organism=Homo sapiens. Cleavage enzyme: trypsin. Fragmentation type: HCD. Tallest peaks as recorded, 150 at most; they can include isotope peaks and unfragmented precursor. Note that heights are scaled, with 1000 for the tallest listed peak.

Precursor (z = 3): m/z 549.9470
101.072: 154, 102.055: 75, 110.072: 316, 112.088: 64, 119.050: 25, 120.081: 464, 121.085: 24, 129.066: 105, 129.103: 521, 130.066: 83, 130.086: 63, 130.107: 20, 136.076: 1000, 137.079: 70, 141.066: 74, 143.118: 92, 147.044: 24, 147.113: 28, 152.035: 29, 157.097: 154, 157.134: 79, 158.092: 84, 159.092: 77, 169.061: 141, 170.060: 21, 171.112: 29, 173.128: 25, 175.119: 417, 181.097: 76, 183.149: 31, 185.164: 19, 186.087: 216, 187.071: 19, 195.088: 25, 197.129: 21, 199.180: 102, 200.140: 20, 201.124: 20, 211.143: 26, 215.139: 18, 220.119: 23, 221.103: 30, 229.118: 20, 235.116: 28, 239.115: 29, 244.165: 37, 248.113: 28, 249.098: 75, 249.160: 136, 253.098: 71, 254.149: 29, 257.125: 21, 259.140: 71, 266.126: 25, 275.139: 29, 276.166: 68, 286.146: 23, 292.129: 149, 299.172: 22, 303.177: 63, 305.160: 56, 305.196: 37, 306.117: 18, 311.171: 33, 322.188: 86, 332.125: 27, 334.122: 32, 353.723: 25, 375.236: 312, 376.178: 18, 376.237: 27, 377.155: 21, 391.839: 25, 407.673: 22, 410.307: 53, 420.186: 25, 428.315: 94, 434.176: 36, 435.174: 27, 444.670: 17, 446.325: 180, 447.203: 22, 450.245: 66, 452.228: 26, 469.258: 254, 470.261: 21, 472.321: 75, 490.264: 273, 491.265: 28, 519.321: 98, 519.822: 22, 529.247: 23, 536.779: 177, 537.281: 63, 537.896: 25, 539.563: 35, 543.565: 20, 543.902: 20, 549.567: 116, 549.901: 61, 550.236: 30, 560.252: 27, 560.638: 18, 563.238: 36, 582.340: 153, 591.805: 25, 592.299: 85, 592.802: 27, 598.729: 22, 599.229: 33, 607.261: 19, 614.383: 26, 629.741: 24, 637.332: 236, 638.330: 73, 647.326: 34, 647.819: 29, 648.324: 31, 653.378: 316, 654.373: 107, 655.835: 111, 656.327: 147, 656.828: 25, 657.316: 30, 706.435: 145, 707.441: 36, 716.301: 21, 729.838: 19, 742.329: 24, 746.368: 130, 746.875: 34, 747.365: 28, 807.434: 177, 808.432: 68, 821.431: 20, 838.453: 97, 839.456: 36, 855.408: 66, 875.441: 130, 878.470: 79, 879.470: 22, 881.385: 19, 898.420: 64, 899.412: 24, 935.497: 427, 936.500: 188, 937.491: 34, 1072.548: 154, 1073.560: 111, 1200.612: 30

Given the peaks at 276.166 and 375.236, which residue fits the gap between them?
The residue mass of valine (V) is 99.068, which matches the gap of 99.070.

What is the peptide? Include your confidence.
(carb)-LYQQHGAGLFDVTR [99%]

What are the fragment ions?
175.119 (y1+); 276.166 (y2+); 375.236 (y3+); 490.264 (y4+); 637.332 (y5+); 807.434 (y7+); 878.470 (y8+); 935.497 (y9+); 1072.548 (y10+); 536.779 (y10++); 1200.612 (y11+); 746.368 (y13++); 157.097 (b1+); 898.420 (b8+); 158.092 (y1-NH3+); 259.140 (y2-NH3+); 591.805 (y11-H2O++); 592.299 (y11-NH3++); 655.835 (y12-H2O++); 656.327 (y12-NH3++); 881.385 (b8-NH3+); 129.103 (a1+); 129.066 (internal-GA); 143.118 (internal-GL-CO); 171.112 (internal-GL); 173.128 (internal-VT-CO); 186.087 (internal-GAG); 195.088 (internal-HG); 201.124 (internal-VT); 257.125 (internal-QQ); 266.126 (internal-QH); 292.129 (internal-YQ); 299.172 (internal-GAGL); 420.186 (internal-YQQ); 101.072 (imm Q); 110.072 (imm H); 112.088 (imm R-NH3); 120.081 (imm F); 136.076 (imm Y); 121.085 (imm F 13C); 130.107 (a1+ 13C); 137.079 (imm Y 13C); 376.237 (y3+ 13C); 491.265 (y4+ 13C); 537.281 (y10++ 13C); 592.802 (y11-NH3++ 13C); 638.330 (y5+ 13C); 656.828 (y12-NH3++ 13C); 746.875 (y13++ 13C); 808.432 (y7+ 13C); 879.470 (y8+ 13C); 936.500 (y9+ 13C); 1073.560 (y10+ 13C)

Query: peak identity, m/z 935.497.
What appears at m/z 935.497 is y9+, namely the last 9 residues (GAGLFDVTR), charge 1+.

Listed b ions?
b1 and b8.